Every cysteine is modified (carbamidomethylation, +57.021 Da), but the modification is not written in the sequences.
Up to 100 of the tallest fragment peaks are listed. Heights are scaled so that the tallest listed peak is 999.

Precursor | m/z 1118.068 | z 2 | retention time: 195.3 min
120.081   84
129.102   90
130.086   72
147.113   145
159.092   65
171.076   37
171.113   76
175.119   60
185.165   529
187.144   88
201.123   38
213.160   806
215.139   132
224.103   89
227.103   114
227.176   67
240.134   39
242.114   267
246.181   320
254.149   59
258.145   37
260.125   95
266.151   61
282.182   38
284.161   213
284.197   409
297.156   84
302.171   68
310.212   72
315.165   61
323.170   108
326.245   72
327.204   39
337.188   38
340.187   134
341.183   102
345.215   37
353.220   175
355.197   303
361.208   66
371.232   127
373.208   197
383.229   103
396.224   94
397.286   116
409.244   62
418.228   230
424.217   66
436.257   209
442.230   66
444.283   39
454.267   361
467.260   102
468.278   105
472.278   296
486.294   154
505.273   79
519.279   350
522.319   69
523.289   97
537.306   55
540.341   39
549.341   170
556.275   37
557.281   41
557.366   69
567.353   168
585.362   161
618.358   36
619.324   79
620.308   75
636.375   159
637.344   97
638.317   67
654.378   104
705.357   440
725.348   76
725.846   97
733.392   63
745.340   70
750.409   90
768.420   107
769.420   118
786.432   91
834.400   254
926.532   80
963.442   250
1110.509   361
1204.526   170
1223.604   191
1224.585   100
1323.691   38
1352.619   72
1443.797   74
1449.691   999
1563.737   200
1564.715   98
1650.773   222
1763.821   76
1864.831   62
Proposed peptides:
- IVASTLSNPELFEEWTGN[Deamidated]VK (0.99)
Mods: deamidation on N18 | Elemental formula: C101H155N23O34 | Protein's organism: Homo sapiens | Measured neutral mass: 2234.121 Da
Labelled peaks:
mz,ion
1449.691,y12
213.160,b2
185.165,a2
705.357,y6
284.197,b3
1110.509,y9
454.267,b5-H2O
519.279,y5
246.181,y2
472.278,b5
242.114,internal AST-H2O
834.400,y7
963.442,y8
418.228,y4
1650.773,y14
284.161,internal STL-H2O
1563.737,y13
373.208,internal ASTL
1223.604,y10
353.220,b4-H2O
567.353,b6-H2O
585.362,b6
147.113,y1
340.187,internal PEL
215.139,internal TL
371.232,b4
227.103,internal PE
768.420,b8-H2O
654.378,b7-H2O
725.846,y12²⁺ isotope
260.125,internal AST
786.432,b8
129.102,y1-H2O
187.144,internal TL-CO
120.081,immonium F
297.156,internal LSN-H2O
725.348,y12²⁺
171.113,internal VA
130.086,y1-NH3
745.340,internal PELFEE
557.366,a6
302.171,internal STL
361.208,y3
159.092,immonium W
315.165,internal LSN
240.134,internal VAS-H2O
444.283,a5
201.123,internal LS
258.145,internal VAS

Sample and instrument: Sample source (organism): Homo sapiens. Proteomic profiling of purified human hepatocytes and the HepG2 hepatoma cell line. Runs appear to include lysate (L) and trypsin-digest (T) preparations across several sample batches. Experimental condition: method: Q Exactive, LC-MS/MS. Protein cleavage by trypsin. Spectra were acquired by HCD fragmentation.